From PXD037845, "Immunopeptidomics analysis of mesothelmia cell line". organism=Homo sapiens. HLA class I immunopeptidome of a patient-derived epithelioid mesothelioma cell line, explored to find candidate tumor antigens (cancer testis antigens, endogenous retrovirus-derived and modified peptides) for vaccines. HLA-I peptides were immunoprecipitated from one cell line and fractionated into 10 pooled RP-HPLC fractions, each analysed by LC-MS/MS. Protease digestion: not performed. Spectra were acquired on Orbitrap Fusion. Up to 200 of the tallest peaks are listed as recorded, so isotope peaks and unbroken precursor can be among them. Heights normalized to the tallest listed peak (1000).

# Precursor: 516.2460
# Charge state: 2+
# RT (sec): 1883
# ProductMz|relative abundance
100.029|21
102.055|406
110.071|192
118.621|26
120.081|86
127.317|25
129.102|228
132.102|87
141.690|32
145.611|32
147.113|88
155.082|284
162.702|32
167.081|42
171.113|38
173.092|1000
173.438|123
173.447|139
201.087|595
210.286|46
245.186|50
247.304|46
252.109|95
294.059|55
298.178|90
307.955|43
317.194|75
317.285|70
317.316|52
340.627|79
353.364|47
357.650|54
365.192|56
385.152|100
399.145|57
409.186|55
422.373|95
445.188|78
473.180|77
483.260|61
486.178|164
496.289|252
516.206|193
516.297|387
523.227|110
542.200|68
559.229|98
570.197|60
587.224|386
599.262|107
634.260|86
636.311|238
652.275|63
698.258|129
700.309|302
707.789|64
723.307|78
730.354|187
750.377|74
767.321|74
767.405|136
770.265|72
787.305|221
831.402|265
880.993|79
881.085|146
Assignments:
- 102.055: imm. E
- 110.071: imm. H
- 132.102: y1
- 173.092: a2
- 201.087: b2
- 245.186: y2
- 365.192: int HNL
- 385.152: b7-H2O++
- 399.145: int M[Oxidation]HN
- 473.180: int TSM[Oxidation]H
- 486.178: int SM[Oxidation]HN
- 496.289: y4
- 723.307: b7-CH4SO
- 730.354: y6
- 767.405: y7-CH4SO
- 787.305: b7
- 831.402: y7
Best candidate: AETSM[Oxidation]HNLL (prob. 0.99)
Mods: oxidation on M5; Monoisotopic mass: 1030.4753 Da; Mass error: +2.0 ppm; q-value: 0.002; From protein: Endophilin-A2 (SH3GL1, Q99961); Taxon: Homo sapiens; Precursor neutral mass: 1030.477 Da; Order taken from the database: A1-E2, S4-M5, H6-N7